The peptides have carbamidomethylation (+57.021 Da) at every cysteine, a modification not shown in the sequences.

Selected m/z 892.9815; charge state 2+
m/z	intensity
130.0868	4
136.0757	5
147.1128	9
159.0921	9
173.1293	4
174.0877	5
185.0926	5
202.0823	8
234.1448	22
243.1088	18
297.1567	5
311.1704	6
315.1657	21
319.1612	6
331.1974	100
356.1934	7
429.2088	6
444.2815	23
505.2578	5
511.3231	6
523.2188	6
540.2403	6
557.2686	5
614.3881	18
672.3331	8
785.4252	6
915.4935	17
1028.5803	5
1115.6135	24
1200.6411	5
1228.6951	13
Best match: NSLNQISLWDGIIPSK
Assignment confidence: secure
Modified residues: none | Theoretical neutral mass: 1783.9468 Da | Error: +0.9 ppm | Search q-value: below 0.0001 | Observed mass: 1783.948 Da | Order not fixed by the main ion series: N1-S2, W9-D10, G11-I12
Peak assignments: 130.09 y1-NH3; 147.11 y1; 159.09 imm. W; 174.09 a2; 185.09 internal PS; 202.08 b2; 234.14 y2; 243.11 internal NQ; 297.16 b3-H2O; 315.17 b3; 331.20 y3; 356.19 internal LNQ; 429.21 b4; 444.28 y4; 540.24 b5-NH3; 557.27 b5; 614.39 y6; 915.49 y8; 1028.58 y9; 1115.61 y10; 1228.70 y11

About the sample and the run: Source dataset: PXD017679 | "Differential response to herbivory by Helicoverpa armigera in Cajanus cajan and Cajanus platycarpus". Organism(s): Cajanus cajan. Enzyme used for proteolysis: trypsin. Acquisition instrument: Q Exactive HF.